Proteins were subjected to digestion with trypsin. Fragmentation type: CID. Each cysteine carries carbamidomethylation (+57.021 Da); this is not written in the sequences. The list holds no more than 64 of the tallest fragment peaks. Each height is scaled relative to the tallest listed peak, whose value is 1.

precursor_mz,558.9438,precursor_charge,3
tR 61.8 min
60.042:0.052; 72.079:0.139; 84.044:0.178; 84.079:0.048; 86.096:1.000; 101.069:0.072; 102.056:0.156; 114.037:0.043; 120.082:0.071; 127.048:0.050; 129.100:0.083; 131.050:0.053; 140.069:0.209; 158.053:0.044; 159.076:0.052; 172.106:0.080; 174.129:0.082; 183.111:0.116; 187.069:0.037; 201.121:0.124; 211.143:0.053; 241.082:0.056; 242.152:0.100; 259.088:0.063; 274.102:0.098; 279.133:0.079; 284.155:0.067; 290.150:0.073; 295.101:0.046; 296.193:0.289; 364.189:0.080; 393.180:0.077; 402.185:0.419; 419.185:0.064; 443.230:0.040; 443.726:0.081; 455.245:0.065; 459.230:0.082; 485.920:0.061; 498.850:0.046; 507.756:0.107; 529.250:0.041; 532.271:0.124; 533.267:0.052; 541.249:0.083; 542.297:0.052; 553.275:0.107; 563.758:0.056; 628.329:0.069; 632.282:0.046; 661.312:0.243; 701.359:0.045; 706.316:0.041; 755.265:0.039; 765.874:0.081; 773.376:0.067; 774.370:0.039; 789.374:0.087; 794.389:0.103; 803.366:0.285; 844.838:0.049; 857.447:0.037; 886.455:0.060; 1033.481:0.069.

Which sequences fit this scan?
* SGELKEELQELEDR: 99%

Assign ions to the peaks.
86.096 immonium L/I | 661.312 y5 | 84.044 immonium E-H2O | 102.056 immonium E | 532.271 y4 | 507.756 b9++ | 553.275 precursor-NH3+++ | 794.389 y13++ | 274.102 b3 | 789.374 y6 | 765.874 y12++ | 443.726 b8++ | 290.150 y2 | 101.069 immonium Q | 773.376 b7 | 419.185 y3 | 886.455 b8 | 563.758 b10-NH3++ | 127.048 b2-H2O | 84.079 immonium K-NH3 | 701.359 y11++

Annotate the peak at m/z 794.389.
At m/z 794.389 the ion is y13++, which denotes the last 13 residues (GELKEELQELEDR), charge 2+.

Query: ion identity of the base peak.
The signal at m/z 86.096 is annotated immonium L/I: the immonium ion of leucine or isoleucine.

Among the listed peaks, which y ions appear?
y2, y3, y4, y5, y6, y11, y12 and y13.